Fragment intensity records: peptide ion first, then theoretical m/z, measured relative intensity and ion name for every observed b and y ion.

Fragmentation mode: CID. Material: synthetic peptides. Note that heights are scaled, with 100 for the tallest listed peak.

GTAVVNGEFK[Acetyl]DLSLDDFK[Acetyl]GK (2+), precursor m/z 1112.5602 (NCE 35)
329.1819	1	b4
374.2398	5	y3
428.2504	4	b5
521.3082	14	y4
523.2693	1	b10^2
542.2933	2	b6
580.7828	2	b11^2
599.3148	1	b7
636.3351	21	y5
637.3248	4	b12^2
675.3510	1	y11^2
680.8408	2	b13^2
728.3574	4	b8
737.3828	5	b14^2
748.8852	2	y12^2
751.3621	36	y6
794.8963	3	b15^2
813.4065	2	y13^2
841.9172	3	y14^2
852.4098	5	b16^2
864.4462	45	y7
875.4258	7	b9
898.9387	14	y15^2
948.4729	21	y16^2
951.4782	100	y8
998.0071	12	y17^2
1033.5256	5	y18^2
1039.5074	5	b19^2
1045.5312	18	b10
1064.5623	34	y9
1160.5582	17	b11
1179.5892	74	y10
1273.6423	24	b12
1349.6947	47	y11
1360.6743	18	b13
1473.7584	10	b14
1496.7632	50	y12
1588.7853	14	b15
1625.8058	12	y13
1682.8271	40	y14
1703.8123	9	b16
1796.8701	33	y15
1850.8807	7	b17
1895.9385	9	y16

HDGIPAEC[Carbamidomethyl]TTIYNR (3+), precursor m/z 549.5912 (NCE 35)
289.1619	7	y2
333.6821	7	y5^2
360.6692	11	b7^2
384.2060	7	y6^2
423.1987	11	b4
440.6845	7	b8^2
452.2252	100	y3
464.2213	14	y7^2
491.2084	7	b9^2
528.7426	11	y8^2
565.3093	32	y4
591.2885	7	b6
598.2742	61	b11^2
612.7875	4	y10^2
666.3569	21	y5
679.8059	25	b12^2
720.3311	11	b7
736.8274	11	b13^2
767.4046	14	y6
880.3618	4	b8
927.4353	4	y7
981.4095	4	b9

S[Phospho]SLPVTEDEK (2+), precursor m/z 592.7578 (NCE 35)
255.0377	2	b2
276.1554	3	y2
368.1217	56	b3
391.1823	3	y3
409.2005	9	y7^2
465.7426	6	y8^2
520.2249	3	y4
564.2429	8	b5
621.2726	12	y5
720.3410	2	y6
794.3332	2	b7
817.3938	100	y7
909.3601	1	b8
930.4778	2	y8
1038.4027	2	b9

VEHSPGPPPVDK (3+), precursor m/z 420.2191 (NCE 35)
147.1128	2	y1
229.1183	1	b2
262.1397	7	y2
275.6346	1	b5^2
278.1605	5	y5^2
304.1454	15	b6^2
326.6869	53	y6^2
352.6718	39	b7^2
361.2082	2	y3
366.1772	2	b3
401.1981	34	b8^2
403.7240	6	y8^2
447.2400	2	y9^2
449.7245	1	b9^2
453.2092	4	b4
458.2609	39	y4
499.2587	2	b10^2
515.7695	5	y10^2
555.3137	100	y5
556.7722	36	b11^2
580.2908	9	y11^2
607.2834	60	b6
652.3665	12	y6
704.3362	3	b7
709.3879	2	y7

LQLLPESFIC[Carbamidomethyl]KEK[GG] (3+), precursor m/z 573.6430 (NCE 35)
242.1499	19	b2
261.1557	6	y1
339.6656	3	y4^2
355.2340	12	b3
390.1983	2	y2
396.2076	12	y5^2
468.3181	9	b4
469.7419	5	y6^2
513.2579	6	y7^2
518.2933	6	y3
565.3708	1	b5
626.3055	42	y9^2
678.3239	34	y4
682.8476	25	y10^2
694.4134	4	b6
729.8867	7	b12^2
739.3896	100	y11^2
781.4454	4	b7
791.4080	12	y5
803.4189	8	y12^2
928.5139	14	b8
1025.5084	1	y7
1041.5979	1	b9

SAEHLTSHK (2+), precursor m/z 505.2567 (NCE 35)
147.1128	10	y1
159.0764	10	b2
284.1717	10	y2
361.7008	80	y6^2
371.2037	30	y3
425.1779	80	b4
426.2221	90	y7^2
432.2039	40	b8^2
461.7407	30	y8^2
472.2514	100	y4
538.2620	70	b5
585.3355	80	y5
639.3097	40	b6
722.3944	70	y6
726.3417	20	b7
851.4370	20	y7
863.4006	70	b8

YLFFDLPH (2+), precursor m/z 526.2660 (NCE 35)
241.1239	3	y4^2
253.1295	4	y2
277.1547	35	b2
314.6581	3	y5^2
366.2136	8	y3
388.1923	14	y6^2
424.2231	18	b3
444.7343	6	y7^2
481.2405	26	y4
571.2915	3	b4
628.3090	34	y5
686.3184	4	b5
775.3774	100	y6
799.4025	2	b6
888.4614	2	y7

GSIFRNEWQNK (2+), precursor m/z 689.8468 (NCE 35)
258.1448	3	b3
261.1557	26	y2
389.2143	8	y3
487.7438	16	y7^2
495.7432	3	b8^2
559.7725	7	b9^2
561.3143	33	b5
575.2936	54	y4
616.7940	11	b10^2
617.8200	13	y9^2
661.3360	8	y10^2
675.3573	14	b6
704.3362	4	y5
804.3999	100	b7
818.3792	14	y6
974.4802	13	y7
990.4792	76	b8
1118.5377	99	b9
1121.5487	9	y8
1232.5807	32	b10
1234.6327	14	y9

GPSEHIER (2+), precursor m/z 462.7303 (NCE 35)
155.0815	9	b2
175.1190	32	y1
242.1135	15	b3
277.6559	16	y4^2
304.1616	36	y2
342.1772	21	y5^2
371.1561	24	b4
375.6745	9	b7^2
385.6932	46	y6^2
417.2456	64	y3
434.2196	49	y7^2
508.2150	14	b5
554.3045	100	y4
621.2991	20	b6
683.3471	53	y5
750.3417	22	b7
770.3792	61	y6

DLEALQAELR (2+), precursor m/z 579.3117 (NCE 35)
175.1190	6	y1
229.1183	26	b2
288.2030	31	y2
358.1609	31	b3
417.2456	40	y3
429.1980	46	b4
465.2562	29	y8^2
488.2827	77	y4
521.7982	3	y9^2
542.2820	74	b5
616.3413	100	y5
670.3406	36	b6
729.4254	62	y6
741.3777	32	b7
800.4625	71	y7
870.4203	27	b8
929.5051	46	y8
983.5044	23	b9

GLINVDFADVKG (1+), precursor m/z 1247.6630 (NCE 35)
489.2667	4	y5
497.3082	11	b5
612.3351	12	b6
636.3351	39	y6
751.3621	17	y7
759.4036	23	b7
830.4407	26	b8
850.4305	7	y8
945.4677	69	b9
964.4734	15	y9
1044.5360	100	b10
1077.5575	15	y10
1172.6310	8	b11
1190.6416	2	y11